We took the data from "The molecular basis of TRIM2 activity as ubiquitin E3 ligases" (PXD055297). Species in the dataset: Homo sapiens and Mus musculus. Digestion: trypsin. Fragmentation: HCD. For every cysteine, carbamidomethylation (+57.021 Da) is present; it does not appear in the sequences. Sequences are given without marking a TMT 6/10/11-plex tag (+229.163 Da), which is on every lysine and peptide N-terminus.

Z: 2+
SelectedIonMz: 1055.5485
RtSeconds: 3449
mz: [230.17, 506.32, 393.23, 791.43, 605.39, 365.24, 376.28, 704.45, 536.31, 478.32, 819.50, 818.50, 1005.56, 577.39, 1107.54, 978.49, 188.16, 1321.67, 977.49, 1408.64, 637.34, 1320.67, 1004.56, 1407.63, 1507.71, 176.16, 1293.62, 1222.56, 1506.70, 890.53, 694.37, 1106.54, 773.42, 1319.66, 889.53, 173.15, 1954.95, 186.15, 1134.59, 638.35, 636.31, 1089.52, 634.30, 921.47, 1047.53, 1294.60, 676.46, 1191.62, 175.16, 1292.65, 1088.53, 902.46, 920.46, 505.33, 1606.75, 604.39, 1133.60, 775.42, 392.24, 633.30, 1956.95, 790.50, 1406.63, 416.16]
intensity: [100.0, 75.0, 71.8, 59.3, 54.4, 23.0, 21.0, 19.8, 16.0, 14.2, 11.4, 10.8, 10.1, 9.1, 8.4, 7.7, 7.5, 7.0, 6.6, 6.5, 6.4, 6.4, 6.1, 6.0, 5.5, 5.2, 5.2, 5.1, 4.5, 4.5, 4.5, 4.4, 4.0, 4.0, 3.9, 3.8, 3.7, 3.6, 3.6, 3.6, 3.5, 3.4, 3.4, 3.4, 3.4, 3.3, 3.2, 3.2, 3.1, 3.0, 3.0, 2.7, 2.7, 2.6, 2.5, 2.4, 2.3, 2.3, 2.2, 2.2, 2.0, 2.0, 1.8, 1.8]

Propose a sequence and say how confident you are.
YLVVNADEGEPGTCK
Certainty: almost certain

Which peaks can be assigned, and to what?
230.17	whole tag
365.24	a(1)
376.28	y(1)
393.23	b(1)
478.32	a(2)
506.32	b(2)
536.31	y(2)
577.39	a(3)
605.39	b(3)
676.46	a(4)
694.37	y(4)
704.45	b(4)
773.42	y(5)-H2O
790.50	a(5)
791.43	y(5)
818.50	b(5)
819.50	b(5) isotope
889.53	b(6)
902.46	y(6)-H2O
920.46	y(6)
977.49	y(7)
978.49	y(7) isotope
1004.56	b(7)
1088.53	y(8)-H2O
1089.52	y(8)-H2O isotope
1106.54	y(8)
1133.60	b(8)
1319.66	b(10)
1320.67	b(10) isotope
1321.67	b(10) 2nd isotope

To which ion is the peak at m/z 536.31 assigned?
Ion y(2) is the peak at m/z 536.31: the last 2 residues (CK), charge 1+.

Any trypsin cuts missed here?
No site was missed.

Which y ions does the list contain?
y1, y2, y4, y5, y6, y7 and y8.